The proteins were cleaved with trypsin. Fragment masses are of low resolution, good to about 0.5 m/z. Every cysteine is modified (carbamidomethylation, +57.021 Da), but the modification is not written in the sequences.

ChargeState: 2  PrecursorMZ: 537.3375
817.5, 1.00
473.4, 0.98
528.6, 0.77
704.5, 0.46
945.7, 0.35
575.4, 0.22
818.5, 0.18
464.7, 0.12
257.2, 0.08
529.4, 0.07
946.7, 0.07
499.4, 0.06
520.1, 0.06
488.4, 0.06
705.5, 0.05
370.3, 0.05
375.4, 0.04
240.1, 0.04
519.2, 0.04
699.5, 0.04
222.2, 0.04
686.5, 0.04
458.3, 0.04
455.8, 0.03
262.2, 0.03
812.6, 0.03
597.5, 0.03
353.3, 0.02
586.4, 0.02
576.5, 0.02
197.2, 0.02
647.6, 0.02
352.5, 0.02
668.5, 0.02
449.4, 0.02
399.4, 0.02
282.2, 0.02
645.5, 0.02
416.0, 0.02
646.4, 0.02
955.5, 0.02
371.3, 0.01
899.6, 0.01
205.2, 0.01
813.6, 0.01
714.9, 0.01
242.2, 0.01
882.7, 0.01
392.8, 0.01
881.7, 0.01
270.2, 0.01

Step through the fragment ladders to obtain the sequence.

A precursor at m/z 537.3375 with charge 2+ means a neutral mass of 1072.660 Da.

Take water plus a proton (19.018) as the start and read the y series from the C-terminus:
y2 262.2: +243.2 = a gap that fits D + K/Q, or E + N, or G + W, or R + S (order open)
y3 375.4: +113.2 = L/I
y4 488.4: +113.0 = L/I
y5 575.4: +87.0 = S
y6 704.5: +129.1 = E
y7 817.5: +113.0 = L/I
y8 945.7: +128.2 = K/Q
Remaining mass between the last y ion and MH+: 128.0 = K/Q

b-ion series, N-terminus onward, starting at 1.007 (a proton):
b2 257.2: +256.2 = a gap consistent with K/Q + K/Q
b3 370.3: +113.1 = L/I
b4 499.4: +129.1 = E
b5 586.4: +87.0 = S
b6 699.5: +113.1 = L/I
b7 812.6: +113.1 = L/I
b8 899.6: +87.0 = S
Last b ion to MH+ minus water: 156.1 = R

Calculated mass 1072.660 Da; matched peptide KKIESLLSR. The steps do not tell L from I or K from Q, so the letters chosen there are not shown by the ladders.

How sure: almost certain, 99%
Fragment matches:
240.1,b2-17
257.2,b2
262.2,y2
352.5,b3-18
370.3,b3
371.3,b3 M+1
375.4,y3
464.7,y8-18^2+ or y8-17^2+
473.4,y8^2+
488.4,y4
499.4,b4
528.6,p-18^2+
575.4,y5
576.5,y5 M+1
586.4,b5
686.5,y6-18
699.5,b6
704.5,y6
705.5,y6 M+1
812.6,b7
813.6,b7 M+1
817.5,y7
818.5,y7 M+1
899.6,b8
945.7,y8
946.7,y8 M+1